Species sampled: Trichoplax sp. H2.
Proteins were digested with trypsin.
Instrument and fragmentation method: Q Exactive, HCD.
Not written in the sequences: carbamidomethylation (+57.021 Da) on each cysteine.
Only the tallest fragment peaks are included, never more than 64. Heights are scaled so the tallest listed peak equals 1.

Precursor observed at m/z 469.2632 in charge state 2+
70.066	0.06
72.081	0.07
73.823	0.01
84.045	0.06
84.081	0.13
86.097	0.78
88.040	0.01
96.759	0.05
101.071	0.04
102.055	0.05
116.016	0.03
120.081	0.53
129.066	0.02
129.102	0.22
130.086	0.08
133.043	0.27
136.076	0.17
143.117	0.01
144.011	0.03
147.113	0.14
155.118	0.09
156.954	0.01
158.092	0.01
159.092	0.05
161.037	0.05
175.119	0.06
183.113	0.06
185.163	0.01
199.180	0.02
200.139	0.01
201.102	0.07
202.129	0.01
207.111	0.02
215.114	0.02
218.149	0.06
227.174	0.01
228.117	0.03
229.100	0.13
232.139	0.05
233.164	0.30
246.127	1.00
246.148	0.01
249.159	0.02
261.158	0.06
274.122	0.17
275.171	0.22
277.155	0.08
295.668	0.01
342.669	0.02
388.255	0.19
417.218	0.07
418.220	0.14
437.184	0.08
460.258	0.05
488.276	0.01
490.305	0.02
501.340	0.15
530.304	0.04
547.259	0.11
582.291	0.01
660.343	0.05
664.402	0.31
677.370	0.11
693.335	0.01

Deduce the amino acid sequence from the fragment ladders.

Precursor m/z 469.2632 at 2+ works out to 936.512 Da neutral mass.

The y series goes from the C-terminus, and its starting value is water plus a proton (19.018):
y1 147.113: +128.095 = K
y2 218.149: +71.036 = A
y3 275.171: +57.022 = G
y4 388.255: +113.084 = L/I
y5 501.340: +113.085 = L/I
y6 664.402: +163.062 = Y
Interval from the last y ion to the full peptide (MH+): 273.12 = a gap that may be C(+57.02) + L/I, or S + W (this step gives no order)

b series, read from the N-terminus, starting from a proton (1.007):
b2 274.122: +273.115 = a gap that may be C(+57.02) + L/I, or S + W (this step gives no order)
b3 437.184: +163.062 = Y

These singly charged ions give only part of the sequence: [gap 273.115]YLLGAK. I and L are not distinguished.

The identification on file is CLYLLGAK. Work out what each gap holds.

The gap of 273.115 is C(cam)L, calculated 273.115.
Whole peptide: calculated 936.510 Da, measured 936.512.

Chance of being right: 0.99
Ions assigned:
147.113 y1
218.149 y2
275.171 y3
388.255 y4
501.340 y5
664.402 y6
274.122 b2
437.184 b3
129.102 y1-H2O
130.086 y1-NH3
200.139 y2-H2O
133.043 a1
246.127 a2
460.258 prec-H2O²⁺
101.071 int. GA-CO
129.066 int. GA
199.180 int. LL-CO
227.174 int. LL
249.159 int. LY-CO
277.155 int. LY
84.081 imm K-NH3
86.097 imm L/I
136.076 imm Y